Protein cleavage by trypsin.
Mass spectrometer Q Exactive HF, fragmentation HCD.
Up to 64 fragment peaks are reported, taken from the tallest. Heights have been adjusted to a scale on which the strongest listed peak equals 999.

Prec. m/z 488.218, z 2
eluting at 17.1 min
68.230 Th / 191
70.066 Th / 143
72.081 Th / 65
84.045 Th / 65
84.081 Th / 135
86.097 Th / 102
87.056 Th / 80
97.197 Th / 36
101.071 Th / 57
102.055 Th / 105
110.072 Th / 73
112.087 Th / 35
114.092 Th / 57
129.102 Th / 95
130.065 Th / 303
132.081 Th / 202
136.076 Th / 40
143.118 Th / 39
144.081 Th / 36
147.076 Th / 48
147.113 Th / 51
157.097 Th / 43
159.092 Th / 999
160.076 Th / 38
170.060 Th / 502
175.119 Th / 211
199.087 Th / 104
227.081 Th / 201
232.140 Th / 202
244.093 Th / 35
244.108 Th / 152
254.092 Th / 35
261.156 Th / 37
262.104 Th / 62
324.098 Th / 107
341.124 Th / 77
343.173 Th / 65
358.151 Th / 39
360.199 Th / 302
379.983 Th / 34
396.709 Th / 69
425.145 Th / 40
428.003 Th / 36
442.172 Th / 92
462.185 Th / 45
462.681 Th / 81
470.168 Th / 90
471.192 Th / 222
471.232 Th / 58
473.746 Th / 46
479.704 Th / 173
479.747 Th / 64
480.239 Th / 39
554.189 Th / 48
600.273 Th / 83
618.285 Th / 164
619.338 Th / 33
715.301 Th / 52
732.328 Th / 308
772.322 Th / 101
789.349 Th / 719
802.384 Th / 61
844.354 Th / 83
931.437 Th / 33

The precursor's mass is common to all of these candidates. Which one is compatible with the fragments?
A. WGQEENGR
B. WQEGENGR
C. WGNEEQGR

C. Totals of matched b and y ions: 5 for A, 3 for B and 8 for C.

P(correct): 0.99
Peak assignments:
  175.119 y1
  232.140 y2
  360.199 y3
  618.285 y5
  732.328 y6
  789.349 y7
  244.108 b2
  358.151 b3
  343.173 y3-NH3
  471.232 y4-H2O
  600.273 y5-H2O
  715.301 y6-NH3
  772.322 y7-NH3
  341.124 b3-NH3
  470.168 b4-NH3
  479.704 precursor-NH3²⁺
  244.093 int. NE
  84.045 Imm-E-H2O
  87.056 Imm-N
  101.071 Imm-Q
  102.055 Imm-E
  112.087 Imm-R-NH3
  159.092 Imm-W